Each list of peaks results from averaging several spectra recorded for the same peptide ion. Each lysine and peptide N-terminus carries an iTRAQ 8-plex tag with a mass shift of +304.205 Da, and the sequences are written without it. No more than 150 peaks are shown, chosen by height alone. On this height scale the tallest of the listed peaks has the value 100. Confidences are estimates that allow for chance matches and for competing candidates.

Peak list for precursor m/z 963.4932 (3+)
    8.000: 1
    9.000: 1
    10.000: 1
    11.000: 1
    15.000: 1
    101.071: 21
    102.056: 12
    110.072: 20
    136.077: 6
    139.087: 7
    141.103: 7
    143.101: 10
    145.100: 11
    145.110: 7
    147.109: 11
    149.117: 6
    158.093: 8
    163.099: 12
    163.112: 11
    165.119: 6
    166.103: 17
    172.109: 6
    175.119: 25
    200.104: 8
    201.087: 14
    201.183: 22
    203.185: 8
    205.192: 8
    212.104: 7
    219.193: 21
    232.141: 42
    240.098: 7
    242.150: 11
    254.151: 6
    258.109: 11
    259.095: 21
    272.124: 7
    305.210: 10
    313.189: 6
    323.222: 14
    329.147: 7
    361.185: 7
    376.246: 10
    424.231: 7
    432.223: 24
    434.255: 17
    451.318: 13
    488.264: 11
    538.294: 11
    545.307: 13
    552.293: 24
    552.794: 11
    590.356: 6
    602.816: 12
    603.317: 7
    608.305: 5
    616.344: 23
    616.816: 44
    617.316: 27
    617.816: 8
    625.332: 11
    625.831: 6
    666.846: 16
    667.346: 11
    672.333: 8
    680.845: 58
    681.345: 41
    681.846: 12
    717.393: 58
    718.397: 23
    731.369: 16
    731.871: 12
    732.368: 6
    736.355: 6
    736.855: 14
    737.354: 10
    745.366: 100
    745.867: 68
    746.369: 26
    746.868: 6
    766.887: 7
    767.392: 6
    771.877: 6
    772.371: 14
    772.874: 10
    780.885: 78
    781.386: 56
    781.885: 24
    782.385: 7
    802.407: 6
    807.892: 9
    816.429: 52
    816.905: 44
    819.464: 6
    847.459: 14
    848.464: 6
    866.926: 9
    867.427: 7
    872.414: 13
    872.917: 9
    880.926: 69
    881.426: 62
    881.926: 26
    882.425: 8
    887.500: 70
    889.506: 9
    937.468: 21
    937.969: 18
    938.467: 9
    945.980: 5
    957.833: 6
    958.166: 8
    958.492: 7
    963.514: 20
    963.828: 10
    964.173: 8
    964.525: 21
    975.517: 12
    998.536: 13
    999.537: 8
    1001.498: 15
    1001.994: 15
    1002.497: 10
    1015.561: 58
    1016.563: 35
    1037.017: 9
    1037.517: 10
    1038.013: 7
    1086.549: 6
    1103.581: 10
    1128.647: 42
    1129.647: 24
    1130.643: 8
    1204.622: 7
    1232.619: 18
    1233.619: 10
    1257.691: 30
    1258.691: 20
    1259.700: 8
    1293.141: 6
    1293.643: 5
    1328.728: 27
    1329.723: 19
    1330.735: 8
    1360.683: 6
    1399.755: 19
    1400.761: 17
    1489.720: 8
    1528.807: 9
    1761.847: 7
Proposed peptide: ERQEQQEQEAAELQAVTAIAEGR
How sure: 99%
PTMs: only the fixed ones
Explained intensity: 75%
Stretches of unproven order: Q3-E4
Fragment matches: 175.119 (y1), 232.141 (y2), 361.185 (y3), 432.223 (y4), 545.307 (y5), 616.344 (y6), 717.393 (y7), 887.500 (y9), 1015.561 (y10), 1128.647 (y11), 1257.691 (y12), 1328.728 (y13), 1399.755 (y14), 1528.807 (y15), 434.255 (b1), 590.356 (b2), 847.459 (b4), 424.231 (b4²⁺), 975.517 (b5), 488.264 (b5²⁺), 1103.581 (b6), 552.293 (b6²⁺), 1232.619 (b7), 616.816 (b7²⁺), 1360.683 (b8), 680.845 (b8²⁺), 1489.720 (b9), 745.366 (b9²⁺), 780.885 (b10²⁺), 880.926 (b12²⁺), 937.468 (b13²⁺), 1001.498 (b14²⁺), 1037.017 (b15²⁺), 1086.549 (b16²⁺), 158.093 (y1-NH3), 998.536 (y10-NH3), 608.305 (b7-NH3²⁺), 672.333 (b8-NH3²⁺), 736.355 (b9-H2O²⁺), 736.855 (b9-NH3²⁺), 771.877 (b10-H2O²⁺), 772.371 (b10-NH3²⁺), 807.892 (b11-NH3²⁺), 872.414 (b12-NH3²⁺), 819.464 (a4), 1204.622 (a7), 172.109 (QA-CO internal), 200.104 (QA internal), 201.087 (EA internal), 240.098 (QE-H2O internal), 242.150 (LQ internal), 258.109 (QE internal), 272.124 (EAA internal), 313.189 (LQA internal), 329.147 (QEA internal), 101.071 (imm(Q)), 102.056 (imm(E)), 305.210 (tag ion), 552.794 (b6²⁺ 13C), 617.316 (b7²⁺ 13C), 617.816 (b7²⁺ 13C2), 681.345 (b8²⁺ 13C), 681.846 (b8²⁺ 13C2), 718.397 (y7 13C), 737.354 (b9-NH3²⁺ 13C), 745.867 (b9²⁺ 13C), 746.369 (b9²⁺ 13C2), 746.868 (b9²⁺ 13C3), 772.874 (b10-NH3²⁺ 13C), 781.386 (b10²⁺ 13C), 781.885 (b10²⁺ 13C2), 782.385 (b10²⁺ 13C3), 848.464 (b4 13C), 872.917 (b12-NH3²⁺ 13C), 881.426 (b12²⁺ 13C), 881.926 (b12²⁺ 13C2), 882.425 (b12²⁺ 13C3), 937.969 (b13²⁺ 13C), 938.467 (b13²⁺ 13C2), 999.537 (y10-NH3 13C), 1001.994 (b14²⁺ 13C), 1002.497 (b14²⁺ 13C2), 1016.563 (y10 13C), 1037.517 (b15²⁺ 13C), 1038.013 (b15²⁺ 13C2), 1129.647 (y11 13C), 1130.643 (y11 13C2), 1233.619 (b7 13C), 1258.691 (y12 13C), 1259.700 (y12 13C2), 1329.723 (y13 13C), 1330.735 (y13 13C2), 1400.761 (y14 13C)

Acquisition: The sample was prepared from Escherichia coli. Fragmentation by HCD.